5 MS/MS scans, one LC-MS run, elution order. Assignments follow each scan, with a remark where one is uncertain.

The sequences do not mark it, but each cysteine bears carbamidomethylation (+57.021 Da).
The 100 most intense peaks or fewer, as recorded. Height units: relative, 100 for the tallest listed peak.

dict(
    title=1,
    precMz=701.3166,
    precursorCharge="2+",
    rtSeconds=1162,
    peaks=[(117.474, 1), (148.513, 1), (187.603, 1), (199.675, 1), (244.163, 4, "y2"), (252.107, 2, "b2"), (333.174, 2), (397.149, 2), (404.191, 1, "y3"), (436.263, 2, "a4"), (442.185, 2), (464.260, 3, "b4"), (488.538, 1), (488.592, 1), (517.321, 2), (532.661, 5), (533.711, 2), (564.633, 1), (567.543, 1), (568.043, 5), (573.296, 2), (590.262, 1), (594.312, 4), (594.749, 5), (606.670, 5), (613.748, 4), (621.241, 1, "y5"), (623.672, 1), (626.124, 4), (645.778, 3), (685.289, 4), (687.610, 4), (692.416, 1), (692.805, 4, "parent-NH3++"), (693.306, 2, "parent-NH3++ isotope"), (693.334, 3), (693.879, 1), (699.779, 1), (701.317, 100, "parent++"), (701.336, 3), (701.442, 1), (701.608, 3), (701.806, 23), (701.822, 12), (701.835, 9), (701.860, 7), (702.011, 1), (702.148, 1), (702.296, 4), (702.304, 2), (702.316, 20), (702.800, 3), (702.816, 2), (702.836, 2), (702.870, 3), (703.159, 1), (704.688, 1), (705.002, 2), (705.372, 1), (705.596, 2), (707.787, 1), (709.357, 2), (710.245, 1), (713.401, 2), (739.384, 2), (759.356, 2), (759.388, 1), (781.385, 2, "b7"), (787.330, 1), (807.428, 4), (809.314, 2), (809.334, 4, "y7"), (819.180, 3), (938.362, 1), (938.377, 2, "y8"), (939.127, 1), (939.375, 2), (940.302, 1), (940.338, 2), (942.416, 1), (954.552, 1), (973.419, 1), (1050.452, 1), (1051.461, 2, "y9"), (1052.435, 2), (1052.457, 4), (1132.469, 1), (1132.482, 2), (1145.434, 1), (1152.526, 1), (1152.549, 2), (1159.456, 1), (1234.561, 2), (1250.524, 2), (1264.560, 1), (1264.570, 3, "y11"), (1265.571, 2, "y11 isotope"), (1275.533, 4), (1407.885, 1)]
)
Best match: HNVIESTCGCPK, 0.99

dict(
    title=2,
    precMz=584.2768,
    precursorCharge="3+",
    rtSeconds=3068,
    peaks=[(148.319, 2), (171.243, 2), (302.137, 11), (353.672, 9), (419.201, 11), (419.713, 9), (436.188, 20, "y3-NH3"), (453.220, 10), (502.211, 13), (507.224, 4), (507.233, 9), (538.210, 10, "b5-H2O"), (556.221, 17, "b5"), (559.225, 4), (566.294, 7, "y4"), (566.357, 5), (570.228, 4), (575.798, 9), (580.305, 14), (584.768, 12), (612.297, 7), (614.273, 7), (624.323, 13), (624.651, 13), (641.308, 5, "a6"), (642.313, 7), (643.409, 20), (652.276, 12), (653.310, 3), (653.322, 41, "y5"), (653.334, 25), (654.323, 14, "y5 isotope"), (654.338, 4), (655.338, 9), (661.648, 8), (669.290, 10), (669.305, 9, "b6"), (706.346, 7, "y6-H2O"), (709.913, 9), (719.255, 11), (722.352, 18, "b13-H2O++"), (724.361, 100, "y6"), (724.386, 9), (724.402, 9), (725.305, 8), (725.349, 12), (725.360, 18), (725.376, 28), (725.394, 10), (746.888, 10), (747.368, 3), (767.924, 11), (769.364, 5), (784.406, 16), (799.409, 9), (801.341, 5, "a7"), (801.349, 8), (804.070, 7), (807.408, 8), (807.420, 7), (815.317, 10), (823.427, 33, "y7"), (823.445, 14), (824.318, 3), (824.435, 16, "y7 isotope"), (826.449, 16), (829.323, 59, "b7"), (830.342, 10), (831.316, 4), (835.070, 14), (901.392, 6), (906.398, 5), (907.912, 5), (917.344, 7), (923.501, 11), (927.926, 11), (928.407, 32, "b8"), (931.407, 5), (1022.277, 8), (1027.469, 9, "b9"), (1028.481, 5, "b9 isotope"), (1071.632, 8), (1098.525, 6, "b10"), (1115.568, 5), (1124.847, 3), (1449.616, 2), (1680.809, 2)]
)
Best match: TMHDALCVVASIYDR, 0.99

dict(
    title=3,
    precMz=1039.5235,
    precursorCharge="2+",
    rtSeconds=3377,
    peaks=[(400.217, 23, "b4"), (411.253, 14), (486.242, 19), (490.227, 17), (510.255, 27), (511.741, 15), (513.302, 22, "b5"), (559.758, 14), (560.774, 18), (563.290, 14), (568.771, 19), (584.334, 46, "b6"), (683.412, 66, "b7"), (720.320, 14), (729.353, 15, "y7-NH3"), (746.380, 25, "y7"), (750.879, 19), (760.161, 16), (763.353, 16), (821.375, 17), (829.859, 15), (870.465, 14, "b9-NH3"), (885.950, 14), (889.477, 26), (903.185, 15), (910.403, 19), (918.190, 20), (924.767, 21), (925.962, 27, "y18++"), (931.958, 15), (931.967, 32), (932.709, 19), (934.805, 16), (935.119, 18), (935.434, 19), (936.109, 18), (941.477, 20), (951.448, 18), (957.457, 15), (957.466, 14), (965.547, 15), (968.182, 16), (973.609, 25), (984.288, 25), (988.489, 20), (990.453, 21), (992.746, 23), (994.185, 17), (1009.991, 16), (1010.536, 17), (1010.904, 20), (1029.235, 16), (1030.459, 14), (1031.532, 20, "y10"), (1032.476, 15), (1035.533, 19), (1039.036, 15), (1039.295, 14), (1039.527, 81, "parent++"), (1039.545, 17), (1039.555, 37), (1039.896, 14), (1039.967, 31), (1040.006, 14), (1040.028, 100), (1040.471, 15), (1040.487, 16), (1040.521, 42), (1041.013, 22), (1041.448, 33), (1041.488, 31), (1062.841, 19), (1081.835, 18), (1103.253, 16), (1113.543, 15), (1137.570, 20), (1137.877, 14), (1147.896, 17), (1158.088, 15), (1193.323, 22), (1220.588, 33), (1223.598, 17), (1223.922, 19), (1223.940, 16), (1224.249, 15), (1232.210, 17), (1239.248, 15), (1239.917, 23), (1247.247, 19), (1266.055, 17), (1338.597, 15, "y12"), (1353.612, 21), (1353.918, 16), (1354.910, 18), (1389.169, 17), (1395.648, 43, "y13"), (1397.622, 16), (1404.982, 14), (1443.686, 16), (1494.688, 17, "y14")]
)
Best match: NITAIAVGFCDGLNLGNNSK, 0.90

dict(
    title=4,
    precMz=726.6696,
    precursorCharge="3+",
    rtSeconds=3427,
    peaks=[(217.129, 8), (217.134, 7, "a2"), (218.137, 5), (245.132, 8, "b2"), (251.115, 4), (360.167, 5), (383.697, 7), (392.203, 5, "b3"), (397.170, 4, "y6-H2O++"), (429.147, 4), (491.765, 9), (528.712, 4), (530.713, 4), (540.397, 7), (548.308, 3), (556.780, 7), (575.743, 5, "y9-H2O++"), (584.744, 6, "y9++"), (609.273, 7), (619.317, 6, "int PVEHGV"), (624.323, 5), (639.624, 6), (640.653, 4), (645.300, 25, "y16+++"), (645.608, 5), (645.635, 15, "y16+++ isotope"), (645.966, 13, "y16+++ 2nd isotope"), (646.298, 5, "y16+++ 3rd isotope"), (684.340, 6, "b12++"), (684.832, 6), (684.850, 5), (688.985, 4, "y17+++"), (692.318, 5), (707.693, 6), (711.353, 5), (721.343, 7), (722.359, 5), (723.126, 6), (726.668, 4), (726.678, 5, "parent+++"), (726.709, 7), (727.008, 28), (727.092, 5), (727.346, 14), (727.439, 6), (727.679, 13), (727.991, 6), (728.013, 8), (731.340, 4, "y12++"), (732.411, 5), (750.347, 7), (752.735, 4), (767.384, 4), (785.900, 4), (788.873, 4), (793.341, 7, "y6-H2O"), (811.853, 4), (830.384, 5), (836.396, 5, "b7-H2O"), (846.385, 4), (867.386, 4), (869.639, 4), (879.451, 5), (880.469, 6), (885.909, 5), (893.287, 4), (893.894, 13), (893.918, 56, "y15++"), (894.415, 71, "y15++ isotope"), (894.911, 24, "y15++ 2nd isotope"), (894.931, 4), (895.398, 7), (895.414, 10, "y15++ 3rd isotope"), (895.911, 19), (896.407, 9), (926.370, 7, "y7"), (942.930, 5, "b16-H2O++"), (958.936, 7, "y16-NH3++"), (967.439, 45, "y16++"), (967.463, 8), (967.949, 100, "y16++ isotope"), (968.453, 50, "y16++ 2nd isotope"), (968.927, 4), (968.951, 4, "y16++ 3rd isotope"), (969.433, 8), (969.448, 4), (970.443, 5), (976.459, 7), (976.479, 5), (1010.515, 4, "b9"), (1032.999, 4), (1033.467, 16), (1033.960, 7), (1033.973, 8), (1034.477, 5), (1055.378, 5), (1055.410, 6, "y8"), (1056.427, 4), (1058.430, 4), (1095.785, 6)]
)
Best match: LMFPVEHGVIEDWMAM[+15.9949]EK, 0.70 or LMFPVEHGVIEDWM[+15.9949]AMEK, 0.25
The fragments leave the site open.

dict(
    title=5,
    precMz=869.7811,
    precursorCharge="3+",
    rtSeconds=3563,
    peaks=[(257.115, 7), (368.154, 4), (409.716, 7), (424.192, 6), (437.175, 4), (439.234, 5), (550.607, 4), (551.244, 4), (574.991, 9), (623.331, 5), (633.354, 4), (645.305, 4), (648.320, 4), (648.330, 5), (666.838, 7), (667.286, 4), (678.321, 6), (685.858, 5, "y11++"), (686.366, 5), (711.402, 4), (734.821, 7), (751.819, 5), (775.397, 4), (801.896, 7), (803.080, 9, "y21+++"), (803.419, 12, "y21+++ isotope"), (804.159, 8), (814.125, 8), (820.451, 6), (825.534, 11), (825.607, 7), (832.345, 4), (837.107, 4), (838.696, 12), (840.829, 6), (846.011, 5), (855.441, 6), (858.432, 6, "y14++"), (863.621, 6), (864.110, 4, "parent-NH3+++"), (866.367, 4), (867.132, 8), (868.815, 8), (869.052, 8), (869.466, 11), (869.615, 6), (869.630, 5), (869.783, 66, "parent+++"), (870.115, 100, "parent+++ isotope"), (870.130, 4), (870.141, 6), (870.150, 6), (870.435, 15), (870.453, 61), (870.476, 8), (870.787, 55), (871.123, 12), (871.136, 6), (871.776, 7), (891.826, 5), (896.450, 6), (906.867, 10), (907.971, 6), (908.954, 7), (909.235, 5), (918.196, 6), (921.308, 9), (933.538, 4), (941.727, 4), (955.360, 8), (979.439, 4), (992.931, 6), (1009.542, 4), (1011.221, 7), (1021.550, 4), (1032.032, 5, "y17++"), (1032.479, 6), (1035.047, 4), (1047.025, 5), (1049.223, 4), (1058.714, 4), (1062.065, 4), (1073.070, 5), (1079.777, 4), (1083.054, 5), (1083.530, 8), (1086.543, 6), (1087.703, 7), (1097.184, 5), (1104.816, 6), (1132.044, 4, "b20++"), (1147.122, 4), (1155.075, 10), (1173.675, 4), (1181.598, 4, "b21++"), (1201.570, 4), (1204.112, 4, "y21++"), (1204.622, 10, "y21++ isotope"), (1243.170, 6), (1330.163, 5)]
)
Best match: VTVGSTLHPMVDDHWITMIEVVK, 0.90

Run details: Sample source (organism): Candidatus Lokiarchaeum ossiferum. Sample conditions: material: formaldehyde-crosslinked cell lysate; treatment: anti-Lokiactin antibody pull-down; extract: immunoprecipitation, on-bead digest. Digestion of the proteins employed trypsin. MS instrument: timsTOF HT.